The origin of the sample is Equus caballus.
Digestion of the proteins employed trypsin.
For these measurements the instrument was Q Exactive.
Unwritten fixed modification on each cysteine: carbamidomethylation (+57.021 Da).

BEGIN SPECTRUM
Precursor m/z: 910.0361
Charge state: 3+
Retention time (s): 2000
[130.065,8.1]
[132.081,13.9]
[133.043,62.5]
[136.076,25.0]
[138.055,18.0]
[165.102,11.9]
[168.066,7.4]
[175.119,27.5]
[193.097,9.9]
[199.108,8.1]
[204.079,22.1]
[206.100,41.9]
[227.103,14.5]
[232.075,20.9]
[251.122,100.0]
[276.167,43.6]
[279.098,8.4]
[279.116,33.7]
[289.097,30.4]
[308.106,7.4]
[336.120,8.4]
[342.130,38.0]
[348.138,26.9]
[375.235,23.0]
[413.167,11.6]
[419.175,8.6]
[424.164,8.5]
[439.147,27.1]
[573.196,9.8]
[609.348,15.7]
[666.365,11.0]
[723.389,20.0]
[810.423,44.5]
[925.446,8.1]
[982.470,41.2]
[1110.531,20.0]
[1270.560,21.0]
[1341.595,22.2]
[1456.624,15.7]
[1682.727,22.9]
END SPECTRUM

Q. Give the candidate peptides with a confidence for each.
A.
- MFCAGYDSNPEDACQGDSGGPHVTR	99%

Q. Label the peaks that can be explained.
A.
  175.119 y1
  276.167 y2
  375.235 y3
  609.348 y5
  666.365 y6
  723.389 y7
  810.423 y8
  925.446 y9
  982.470 y10
  1110.531 y11
  1270.560 y12
  1341.595 y13
  1456.624 y14
  1682.727 y16
  279.116 b2
  439.147 b3
  251.122 a2
  199.108 int(PE-28)
  204.079 int(CA-28)
  227.103 int(PE)
  232.075 int(CA)
  279.098 int(YD)
  289.097 int(CQ)
  308.106 int(FC)
  336.120 int(GYD)
  342.130 int(PED)
  413.167 int(PEDA)
  573.196 int(PEDAC)
  133.043 immonium C(cam)
  136.076 immonium Y

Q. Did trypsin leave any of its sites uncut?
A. No site was missed.

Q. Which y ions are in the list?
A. y1, y2, y3, y5, y6, y7, y8, y9, y10, y11, y12, y13, y14 and y16.

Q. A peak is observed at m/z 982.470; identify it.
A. The annotation at m/z 982.470 is y10, which stands for the last 10 residues (GDSGGPHVTR), charge 1+.

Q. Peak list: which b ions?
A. b2 and b3.